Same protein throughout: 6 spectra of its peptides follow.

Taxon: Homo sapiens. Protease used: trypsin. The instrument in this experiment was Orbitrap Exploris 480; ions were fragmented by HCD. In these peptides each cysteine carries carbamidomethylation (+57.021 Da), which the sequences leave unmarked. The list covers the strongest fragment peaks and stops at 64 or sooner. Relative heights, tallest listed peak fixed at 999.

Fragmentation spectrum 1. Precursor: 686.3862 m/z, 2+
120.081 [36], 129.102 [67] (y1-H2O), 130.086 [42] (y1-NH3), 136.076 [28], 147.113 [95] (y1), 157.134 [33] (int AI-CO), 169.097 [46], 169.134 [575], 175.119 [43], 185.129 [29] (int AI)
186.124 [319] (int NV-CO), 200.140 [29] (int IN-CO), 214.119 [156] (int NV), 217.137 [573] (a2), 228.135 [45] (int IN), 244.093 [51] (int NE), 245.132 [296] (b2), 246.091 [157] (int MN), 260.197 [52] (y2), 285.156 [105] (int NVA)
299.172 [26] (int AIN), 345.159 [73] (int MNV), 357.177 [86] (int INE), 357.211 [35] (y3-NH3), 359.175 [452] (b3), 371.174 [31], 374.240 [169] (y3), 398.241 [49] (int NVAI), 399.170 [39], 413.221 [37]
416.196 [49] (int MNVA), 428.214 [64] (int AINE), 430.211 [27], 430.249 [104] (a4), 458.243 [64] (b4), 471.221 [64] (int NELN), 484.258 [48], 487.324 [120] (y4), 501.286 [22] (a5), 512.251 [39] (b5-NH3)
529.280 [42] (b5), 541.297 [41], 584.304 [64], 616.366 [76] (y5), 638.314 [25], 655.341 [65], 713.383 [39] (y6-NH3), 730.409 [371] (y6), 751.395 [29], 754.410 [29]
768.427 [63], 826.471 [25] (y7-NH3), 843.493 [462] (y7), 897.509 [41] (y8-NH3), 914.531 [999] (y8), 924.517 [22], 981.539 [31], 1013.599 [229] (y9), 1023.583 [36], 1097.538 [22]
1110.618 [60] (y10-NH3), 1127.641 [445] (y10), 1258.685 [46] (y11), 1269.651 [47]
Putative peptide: LMNVAINELNIK [99%]

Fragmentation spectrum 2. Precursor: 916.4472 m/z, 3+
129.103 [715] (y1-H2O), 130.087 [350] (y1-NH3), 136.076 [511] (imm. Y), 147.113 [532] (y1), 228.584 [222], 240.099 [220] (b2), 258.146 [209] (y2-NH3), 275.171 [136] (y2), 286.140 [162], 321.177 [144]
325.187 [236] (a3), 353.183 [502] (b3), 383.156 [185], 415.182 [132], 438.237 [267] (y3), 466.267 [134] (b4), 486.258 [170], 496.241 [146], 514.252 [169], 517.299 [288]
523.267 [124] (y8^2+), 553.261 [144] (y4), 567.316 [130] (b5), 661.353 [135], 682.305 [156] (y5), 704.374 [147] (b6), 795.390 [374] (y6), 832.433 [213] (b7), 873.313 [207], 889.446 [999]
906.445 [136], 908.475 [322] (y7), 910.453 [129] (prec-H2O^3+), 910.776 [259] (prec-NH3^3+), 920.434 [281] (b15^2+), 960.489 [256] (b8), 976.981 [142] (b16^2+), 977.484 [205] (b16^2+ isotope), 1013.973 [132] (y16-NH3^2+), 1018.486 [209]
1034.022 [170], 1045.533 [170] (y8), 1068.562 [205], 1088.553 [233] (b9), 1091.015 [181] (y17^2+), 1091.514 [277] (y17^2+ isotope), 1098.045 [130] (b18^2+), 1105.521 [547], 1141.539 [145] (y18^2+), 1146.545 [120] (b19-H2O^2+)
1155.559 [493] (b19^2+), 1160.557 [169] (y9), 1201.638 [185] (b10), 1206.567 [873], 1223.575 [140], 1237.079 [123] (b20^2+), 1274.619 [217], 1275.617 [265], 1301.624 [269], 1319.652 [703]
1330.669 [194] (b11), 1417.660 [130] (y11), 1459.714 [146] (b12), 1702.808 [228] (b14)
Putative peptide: [Gln->pyro-Glu]-QQILTHQQQLEEQDHLLEDYQK [99%]
Apparently also in the isolation window: EVDGLLTSEPMGSPVSSK, charge 2, m/z 916.95; its peaks: 321.18 (y3); 514.25 (b5); 517.30 (y5); 661.35 (y7); 889.45 (y9); 1018.49 (y10); 1105.52 (y11); 1206.57 (y12); 1319.65 (y13)

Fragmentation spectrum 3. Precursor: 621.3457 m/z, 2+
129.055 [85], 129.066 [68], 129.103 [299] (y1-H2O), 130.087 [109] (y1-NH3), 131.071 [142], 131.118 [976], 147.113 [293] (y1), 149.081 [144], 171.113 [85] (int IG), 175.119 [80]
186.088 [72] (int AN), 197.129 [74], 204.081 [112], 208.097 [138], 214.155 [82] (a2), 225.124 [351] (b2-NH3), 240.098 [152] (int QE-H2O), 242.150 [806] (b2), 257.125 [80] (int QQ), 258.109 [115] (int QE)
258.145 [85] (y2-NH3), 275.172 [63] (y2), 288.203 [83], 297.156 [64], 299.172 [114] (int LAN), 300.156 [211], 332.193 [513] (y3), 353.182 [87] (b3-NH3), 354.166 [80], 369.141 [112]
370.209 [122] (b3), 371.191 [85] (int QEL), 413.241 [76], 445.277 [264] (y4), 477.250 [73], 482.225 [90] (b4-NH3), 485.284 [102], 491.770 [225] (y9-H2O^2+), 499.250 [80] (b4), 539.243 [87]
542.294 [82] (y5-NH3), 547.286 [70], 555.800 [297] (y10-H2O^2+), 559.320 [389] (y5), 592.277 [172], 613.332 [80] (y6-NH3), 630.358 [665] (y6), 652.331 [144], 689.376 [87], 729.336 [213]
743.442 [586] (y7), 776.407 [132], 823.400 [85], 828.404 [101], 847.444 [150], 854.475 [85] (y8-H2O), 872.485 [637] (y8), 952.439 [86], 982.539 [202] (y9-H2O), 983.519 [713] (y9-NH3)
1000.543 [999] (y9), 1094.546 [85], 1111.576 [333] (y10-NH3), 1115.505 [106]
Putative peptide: LQQELANIGQK [99%]

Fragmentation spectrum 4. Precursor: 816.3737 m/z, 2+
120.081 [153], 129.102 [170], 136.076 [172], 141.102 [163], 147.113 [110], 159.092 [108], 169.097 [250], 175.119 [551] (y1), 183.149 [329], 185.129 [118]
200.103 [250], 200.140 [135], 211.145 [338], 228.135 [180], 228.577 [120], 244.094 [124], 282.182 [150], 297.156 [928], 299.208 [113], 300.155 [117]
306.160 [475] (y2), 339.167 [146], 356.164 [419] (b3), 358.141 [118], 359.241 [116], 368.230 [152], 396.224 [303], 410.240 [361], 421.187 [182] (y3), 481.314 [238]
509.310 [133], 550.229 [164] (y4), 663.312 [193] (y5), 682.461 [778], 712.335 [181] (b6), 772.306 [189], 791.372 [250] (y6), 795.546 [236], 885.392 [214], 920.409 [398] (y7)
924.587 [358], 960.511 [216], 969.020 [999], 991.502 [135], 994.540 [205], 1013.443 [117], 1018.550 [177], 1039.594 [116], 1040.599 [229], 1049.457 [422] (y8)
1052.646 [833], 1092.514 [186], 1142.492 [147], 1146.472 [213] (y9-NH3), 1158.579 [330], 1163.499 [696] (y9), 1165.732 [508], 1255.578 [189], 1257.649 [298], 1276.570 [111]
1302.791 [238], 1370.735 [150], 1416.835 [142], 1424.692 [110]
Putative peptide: [Gln->pyro-Glu]-QLMLNEEQLEDMR [99%]
Apparently also in the isolation window: LPAQVPMEYNHLQEIPIIALR, charge 3, m/z 815.78; its peaks: 211.15 (b2); 282.18 (b3); 359.24 (y3); 410.24 (b4); 509.31 (b5); 682.46 (y6); 795.55 (y7); 924.59 (y8); 1052.65 (y9); 1165.73 (y10); 1302.79 (y11); 1416.84 (y12)

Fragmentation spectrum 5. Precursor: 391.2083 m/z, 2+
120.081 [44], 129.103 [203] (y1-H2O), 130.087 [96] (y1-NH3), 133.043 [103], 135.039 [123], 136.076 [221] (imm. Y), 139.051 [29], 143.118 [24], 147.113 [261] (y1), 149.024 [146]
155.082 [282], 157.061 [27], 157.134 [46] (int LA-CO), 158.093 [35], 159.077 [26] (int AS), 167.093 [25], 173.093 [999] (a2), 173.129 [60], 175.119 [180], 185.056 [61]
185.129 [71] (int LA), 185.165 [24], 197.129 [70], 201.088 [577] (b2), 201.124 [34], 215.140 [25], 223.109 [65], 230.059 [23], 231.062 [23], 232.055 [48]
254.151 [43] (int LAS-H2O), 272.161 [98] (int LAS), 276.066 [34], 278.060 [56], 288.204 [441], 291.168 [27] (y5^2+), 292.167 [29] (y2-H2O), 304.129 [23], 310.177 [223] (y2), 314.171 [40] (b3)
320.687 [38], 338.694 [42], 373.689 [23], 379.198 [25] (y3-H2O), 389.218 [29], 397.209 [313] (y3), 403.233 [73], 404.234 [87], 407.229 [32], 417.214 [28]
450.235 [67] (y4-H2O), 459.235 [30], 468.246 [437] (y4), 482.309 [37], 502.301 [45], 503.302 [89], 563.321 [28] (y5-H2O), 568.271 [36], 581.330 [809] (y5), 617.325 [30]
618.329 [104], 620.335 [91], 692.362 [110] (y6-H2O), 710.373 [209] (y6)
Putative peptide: AELASYK [99%]

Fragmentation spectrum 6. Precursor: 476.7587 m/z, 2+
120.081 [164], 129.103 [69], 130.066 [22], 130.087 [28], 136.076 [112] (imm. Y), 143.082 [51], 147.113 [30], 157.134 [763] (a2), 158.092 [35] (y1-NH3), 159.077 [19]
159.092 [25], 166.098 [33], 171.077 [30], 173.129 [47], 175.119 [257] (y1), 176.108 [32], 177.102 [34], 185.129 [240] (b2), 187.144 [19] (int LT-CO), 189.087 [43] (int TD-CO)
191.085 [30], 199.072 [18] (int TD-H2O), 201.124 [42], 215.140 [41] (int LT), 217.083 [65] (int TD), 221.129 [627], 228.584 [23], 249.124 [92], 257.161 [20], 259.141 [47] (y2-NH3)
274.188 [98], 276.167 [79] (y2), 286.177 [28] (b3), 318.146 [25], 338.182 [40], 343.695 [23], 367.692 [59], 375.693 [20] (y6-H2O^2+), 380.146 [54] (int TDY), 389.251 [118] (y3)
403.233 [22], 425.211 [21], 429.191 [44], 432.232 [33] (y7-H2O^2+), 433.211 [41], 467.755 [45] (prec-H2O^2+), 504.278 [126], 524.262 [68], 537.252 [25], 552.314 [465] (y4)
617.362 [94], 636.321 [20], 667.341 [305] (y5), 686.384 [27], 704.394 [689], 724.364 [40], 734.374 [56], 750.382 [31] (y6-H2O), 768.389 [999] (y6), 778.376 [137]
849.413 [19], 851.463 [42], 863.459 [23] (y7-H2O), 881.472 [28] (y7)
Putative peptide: ALTDYITR [99%]

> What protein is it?
A-kinase anchor protein 9 (AKAP9, Q99996).